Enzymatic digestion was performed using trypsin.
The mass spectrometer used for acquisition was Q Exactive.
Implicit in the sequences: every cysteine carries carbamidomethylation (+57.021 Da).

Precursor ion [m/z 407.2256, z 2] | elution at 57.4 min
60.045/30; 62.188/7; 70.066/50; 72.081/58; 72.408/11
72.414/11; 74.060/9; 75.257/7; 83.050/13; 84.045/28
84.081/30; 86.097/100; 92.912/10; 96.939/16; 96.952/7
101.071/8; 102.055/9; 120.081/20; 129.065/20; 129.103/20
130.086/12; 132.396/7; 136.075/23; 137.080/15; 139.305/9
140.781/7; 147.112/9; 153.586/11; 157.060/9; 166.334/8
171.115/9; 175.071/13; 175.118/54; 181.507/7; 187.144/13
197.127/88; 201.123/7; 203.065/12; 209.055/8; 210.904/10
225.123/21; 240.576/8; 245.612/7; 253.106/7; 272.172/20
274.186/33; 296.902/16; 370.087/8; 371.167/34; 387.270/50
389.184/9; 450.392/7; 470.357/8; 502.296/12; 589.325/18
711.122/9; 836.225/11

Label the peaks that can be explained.
y1 +R at 175.118, y2 +V at 274.186, y3 +L at 387.270, y4 +D at 502.296, y5 +S at 589.325, b2 +[-17.0265]-QI at 225.123, a1 at 84.045, a2 at 197.127, internal-SD-CO at 175.071, internal-IS at 201.123, internal-SD at 203.065, imm S at 60.045, imm V at 72.081, imm L/I at 86.097, imm Q at 101.071

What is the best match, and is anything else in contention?
[-17.0265]-QISDLVR [99%]

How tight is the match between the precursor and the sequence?
The error is -3.2 ppm, given a calculated m/z of 407.2269.